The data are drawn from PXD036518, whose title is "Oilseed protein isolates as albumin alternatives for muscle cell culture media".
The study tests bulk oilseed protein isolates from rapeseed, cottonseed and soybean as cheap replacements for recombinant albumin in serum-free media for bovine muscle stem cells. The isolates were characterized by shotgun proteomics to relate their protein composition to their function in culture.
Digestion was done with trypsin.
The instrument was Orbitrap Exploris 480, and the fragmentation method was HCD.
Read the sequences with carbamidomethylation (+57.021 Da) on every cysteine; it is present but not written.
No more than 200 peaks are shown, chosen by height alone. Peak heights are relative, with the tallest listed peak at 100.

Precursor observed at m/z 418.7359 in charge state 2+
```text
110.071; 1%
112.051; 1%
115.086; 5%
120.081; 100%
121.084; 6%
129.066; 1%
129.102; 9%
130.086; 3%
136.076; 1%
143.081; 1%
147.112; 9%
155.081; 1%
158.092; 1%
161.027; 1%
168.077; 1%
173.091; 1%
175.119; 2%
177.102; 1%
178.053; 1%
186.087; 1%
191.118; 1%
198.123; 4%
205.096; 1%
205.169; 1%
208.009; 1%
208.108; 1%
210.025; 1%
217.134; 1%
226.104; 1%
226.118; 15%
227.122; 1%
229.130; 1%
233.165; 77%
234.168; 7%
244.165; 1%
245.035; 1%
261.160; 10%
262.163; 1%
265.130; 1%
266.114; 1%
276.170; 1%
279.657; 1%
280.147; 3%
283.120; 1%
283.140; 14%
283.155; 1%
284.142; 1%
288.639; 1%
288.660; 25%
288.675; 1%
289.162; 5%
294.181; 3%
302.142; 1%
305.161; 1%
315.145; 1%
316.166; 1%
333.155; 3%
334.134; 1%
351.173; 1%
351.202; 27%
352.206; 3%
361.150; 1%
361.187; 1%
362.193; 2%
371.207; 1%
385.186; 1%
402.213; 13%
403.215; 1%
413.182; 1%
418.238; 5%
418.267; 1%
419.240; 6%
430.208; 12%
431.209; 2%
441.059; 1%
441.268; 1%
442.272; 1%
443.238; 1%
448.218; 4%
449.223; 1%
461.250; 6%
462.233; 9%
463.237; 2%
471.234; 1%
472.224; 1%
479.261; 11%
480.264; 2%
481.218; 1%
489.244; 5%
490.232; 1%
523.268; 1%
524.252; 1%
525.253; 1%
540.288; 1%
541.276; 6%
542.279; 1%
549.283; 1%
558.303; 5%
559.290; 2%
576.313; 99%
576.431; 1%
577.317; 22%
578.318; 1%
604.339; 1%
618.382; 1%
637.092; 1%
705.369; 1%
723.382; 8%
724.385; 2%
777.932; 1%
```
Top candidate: LFPQGFK
Estimated confidence: 0.99
Modified residues: none | Elemental formula: C42H61N9O9 | Calculated mass: 835.4592 Da | Mass error: -2.4 ppm | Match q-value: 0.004
Assignments: 120.081 immonium F | 576.313 y5 | 233.165 a2 | 351.202 y3 | 288.660 y5^2 | 577.317 y5 M+1 | 226.118 internal-PQ | 283.140 internal-PQG | 430.208 internal-FPQG | 479.261 y4 | 261.160 b2 | 462.233 y4-17 | 147.112 y1 | 129.102 y1-18 | 723.382 y6 | 234.168 a2 M+1 | 121.084 immonium F M+1 | 461.250 y4-18 | 289.162 y5^2 M+1 | 198.123 internal-PQ-28 | 333.155 internal-QGF | 130.086 y1-17 | 294.181 y2 | 352.206 y3 M+1 | 280.147 y5-17^2 | 724.385 y6 M+1 | 480.264 y4 M+1 | 362.193 y6^2 | 463.237 y4-17 M+1 | 559.290 y5-17 | 431.209 internal-FPQG M+1 | 284.142 internal-PQG M+1 | 578.318 y5 M+2 | 177.102 internal-GF-28 | 186.087 internal-QG | 227.122 internal-PQ M+1 | 276.170 y2-18 | 262.163 b2 M+1 | 205.096 internal-GF | 158.092 internal-QG-28